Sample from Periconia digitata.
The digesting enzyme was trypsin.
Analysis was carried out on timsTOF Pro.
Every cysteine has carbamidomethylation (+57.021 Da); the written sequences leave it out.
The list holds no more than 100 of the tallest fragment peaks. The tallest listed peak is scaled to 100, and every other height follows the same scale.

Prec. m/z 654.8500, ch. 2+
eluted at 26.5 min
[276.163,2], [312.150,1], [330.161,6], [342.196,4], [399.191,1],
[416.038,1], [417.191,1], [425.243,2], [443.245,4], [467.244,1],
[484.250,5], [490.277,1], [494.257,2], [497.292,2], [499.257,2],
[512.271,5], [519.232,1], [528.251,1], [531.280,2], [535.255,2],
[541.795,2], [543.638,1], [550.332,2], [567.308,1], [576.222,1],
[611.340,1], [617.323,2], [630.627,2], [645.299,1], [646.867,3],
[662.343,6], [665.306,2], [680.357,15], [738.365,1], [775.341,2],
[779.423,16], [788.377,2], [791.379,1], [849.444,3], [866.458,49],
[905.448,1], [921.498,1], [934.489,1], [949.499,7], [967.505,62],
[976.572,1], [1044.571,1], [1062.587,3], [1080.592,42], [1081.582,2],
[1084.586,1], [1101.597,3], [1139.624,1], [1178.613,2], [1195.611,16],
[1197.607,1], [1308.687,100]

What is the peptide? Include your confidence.
LDITSVEEFKK
Match confidence: near certain, 99%

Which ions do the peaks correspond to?
m/z 680.357: y(5)
m/z 779.423: y(6) +V
m/z 866.458: y(7) +S
m/z 967.505: y(8) +T
m/z 484.250: y(8)^2
m/z 1080.592: y(9) +I
m/z 1195.611: y(10) +D
m/z 342.196: b(3) +LDI
m/z 443.245: b(4) +T
m/z 662.343: y(5)-H2O
m/z 849.444: y(7)-NH3
m/z 949.499: y(8)-H2O
m/z 1062.587: y(9)-H2O
m/z 425.243: b(4)-H2O
m/z 512.271: b(5)-H2O
m/z 611.340: b(6)-H2O
m/z 1308.687: parent
m/z 330.161: int DIT

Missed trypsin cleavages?
Missed cleavages: 1; C-terminal to K10.